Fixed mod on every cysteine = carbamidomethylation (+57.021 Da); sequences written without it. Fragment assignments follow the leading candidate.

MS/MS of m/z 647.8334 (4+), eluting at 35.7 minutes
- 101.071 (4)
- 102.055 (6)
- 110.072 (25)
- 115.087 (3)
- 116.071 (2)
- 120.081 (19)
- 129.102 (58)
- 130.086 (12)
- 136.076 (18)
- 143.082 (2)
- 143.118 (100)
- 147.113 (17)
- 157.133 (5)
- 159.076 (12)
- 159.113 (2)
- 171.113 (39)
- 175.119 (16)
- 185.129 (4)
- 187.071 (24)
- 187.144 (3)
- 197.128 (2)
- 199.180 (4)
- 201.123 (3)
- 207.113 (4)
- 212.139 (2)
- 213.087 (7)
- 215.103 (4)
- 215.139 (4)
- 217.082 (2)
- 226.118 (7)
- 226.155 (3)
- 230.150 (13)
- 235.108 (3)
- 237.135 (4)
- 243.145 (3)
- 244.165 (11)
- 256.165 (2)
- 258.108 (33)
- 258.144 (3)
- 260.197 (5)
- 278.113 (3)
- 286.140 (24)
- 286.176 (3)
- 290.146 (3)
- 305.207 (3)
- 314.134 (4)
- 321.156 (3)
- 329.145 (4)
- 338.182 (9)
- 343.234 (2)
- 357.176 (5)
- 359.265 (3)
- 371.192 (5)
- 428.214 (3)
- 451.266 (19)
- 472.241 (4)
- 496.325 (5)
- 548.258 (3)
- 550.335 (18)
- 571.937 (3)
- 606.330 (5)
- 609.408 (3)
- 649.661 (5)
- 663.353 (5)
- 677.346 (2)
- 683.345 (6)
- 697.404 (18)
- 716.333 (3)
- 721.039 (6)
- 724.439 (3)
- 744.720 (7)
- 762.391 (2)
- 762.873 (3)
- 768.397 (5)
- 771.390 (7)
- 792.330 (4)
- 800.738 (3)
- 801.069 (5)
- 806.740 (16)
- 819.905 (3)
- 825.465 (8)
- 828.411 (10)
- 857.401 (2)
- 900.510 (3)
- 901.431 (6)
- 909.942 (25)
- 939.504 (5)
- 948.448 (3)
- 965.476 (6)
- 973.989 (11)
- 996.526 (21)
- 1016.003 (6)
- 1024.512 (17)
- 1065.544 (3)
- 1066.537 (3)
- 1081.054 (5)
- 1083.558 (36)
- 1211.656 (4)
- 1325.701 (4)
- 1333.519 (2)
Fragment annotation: 101.071 Q immonium; 102.055 E immonium; 115.087 int(AA-28); 120.081 F immonium; 136.076 Y immonium; 143.082 int(AA); 143.118 a2; 157.133 int(AL-28); 159.076 int(DA-28); 171.113 b2; 175.119 y1; 185.129 int(AL); 187.071 int(DA); 187.144 int(LT-28); 197.128 int(LT-18); 212.139 int(TK-18); 215.103 int(VD); 215.139 int(LT); 217.082 int(SE); 230.150 int(TK); 243.145 int(NK); 256.165 int(AAL); 258.108 int(DAA); 258.144 a3; 278.113 int(YN); 286.140 b3; 286.176 int(ALT); 321.156 y2-17; 338.182 y2; 343.234 int(LTK); 357.176 b4; 371.192 int(DAAL); 428.214 b5; 451.266 y3; 550.335 y4; 606.330 y10^2; 649.661 y16^3; 663.353 y11^2; 683.345 y17^3; 697.404 y5; 721.039 y18^3; 744.720 y19^3; 762.391 y13-18^2; 762.873 y13-17^2; 768.397 y20^3; 771.390 y13^2; 806.740 y21^3; 819.905 y14-17^2; 825.465 y6; 828.411 y14^2; 901.431 y15-17^2; 909.942 y15^2; 939.504 y7; 965.476 y16-17^2; 973.989 y16^2; 996.526 y8; 1016.003 y17-17^2; 1024.512 y17^2; 1065.544 y9-18; 1066.537 y9-17; 1081.054 y18^2; 1083.558 y9; 1211.656 y10; 1325.701 y11
Top hit: AVDAALTKYNSENKSGNQFVLYR - 99%
Modifications: none
Elemental formula: C114H178N32O37
Error: +0.6 ppm
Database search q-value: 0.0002
Precursor neutral mass: 2587.304 Da

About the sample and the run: Digestion enzyme: trypsin. MS used: Q Exactive HF-X.